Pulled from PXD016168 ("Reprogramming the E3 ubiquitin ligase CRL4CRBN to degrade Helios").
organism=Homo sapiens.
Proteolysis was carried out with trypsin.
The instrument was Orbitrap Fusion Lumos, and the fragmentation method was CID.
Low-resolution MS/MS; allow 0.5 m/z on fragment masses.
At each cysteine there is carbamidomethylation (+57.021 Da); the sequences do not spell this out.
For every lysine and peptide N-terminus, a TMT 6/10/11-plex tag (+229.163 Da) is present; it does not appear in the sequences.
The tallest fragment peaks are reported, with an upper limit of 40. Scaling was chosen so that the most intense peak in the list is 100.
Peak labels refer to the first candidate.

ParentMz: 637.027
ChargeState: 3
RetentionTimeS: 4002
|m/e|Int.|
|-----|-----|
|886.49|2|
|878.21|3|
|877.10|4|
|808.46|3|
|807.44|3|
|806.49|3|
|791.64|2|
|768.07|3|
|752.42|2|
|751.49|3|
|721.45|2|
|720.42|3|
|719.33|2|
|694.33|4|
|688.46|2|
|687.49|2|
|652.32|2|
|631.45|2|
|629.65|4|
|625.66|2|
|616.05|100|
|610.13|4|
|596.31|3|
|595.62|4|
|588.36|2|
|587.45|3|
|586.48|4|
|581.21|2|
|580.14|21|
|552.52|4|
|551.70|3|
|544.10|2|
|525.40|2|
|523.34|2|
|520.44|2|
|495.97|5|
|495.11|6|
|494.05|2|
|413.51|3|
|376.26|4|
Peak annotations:
- y2, 523.34
- y3, 652.32
- y4, 751.49
- b3, 596.31
- b8^2, 580.14
- y4 iso1, 752.42
Proposed peptide: RPLNIYGDVEM[Oxidation]K (confidence 99%)
Modifications: oxidation on M11
Elemental formula: C79[13C]8H143N19[15N]2O24S
Share of listed intensity explained: 14%
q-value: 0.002
Protein match: Bromodomain-containing protein 1 (BRD1, O95696)
Position in protein: 396-407
Taxon: Homo sapiens
Precursor neutral mass: 1908.059 Da
Order not shown by the fragments: R1-L3, N4-D8, M11-K12